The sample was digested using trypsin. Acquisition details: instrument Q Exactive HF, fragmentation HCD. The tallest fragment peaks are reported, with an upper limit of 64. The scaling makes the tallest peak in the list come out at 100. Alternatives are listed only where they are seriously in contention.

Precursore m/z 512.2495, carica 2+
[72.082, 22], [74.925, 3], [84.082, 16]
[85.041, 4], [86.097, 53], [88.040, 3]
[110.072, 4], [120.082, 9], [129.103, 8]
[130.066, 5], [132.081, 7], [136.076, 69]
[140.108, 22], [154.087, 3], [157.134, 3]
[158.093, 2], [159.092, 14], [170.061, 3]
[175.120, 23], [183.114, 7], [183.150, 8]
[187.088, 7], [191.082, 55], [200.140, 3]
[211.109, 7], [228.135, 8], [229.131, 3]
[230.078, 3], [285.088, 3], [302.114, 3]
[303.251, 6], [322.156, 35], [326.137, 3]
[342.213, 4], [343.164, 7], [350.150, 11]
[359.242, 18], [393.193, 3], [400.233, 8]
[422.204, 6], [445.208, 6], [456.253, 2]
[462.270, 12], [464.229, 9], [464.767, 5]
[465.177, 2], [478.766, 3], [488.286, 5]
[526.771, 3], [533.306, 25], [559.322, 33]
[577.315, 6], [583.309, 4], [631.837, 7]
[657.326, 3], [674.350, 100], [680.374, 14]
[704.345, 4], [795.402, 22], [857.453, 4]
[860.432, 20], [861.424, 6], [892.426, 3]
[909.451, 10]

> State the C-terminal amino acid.
R (arginine).

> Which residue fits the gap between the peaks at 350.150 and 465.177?
Taking the difference yields 115.027, in agreement with aspartate (D), residue mass 115.027.

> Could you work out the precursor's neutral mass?
Applying (m/z − 1.00728) × 2 yields 1022.484 Da.

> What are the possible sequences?
YWDAEK(+56.03)R
Reliability: 0.90

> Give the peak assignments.
88.040 immonium D, 136.076 immonium Y, 158.093 y1-NH3, 159.092 immonium W, 175.120 y1, 302.114 int WD, 322.156 a2, 342.213 y2-NH3, 350.150 b2, 359.242 y2, 422.204 y6-NH3++, 465.177 b3, 488.286 y3, 559.322 y4, 657.326 y5-NH3, 674.350 y5, 860.432 y6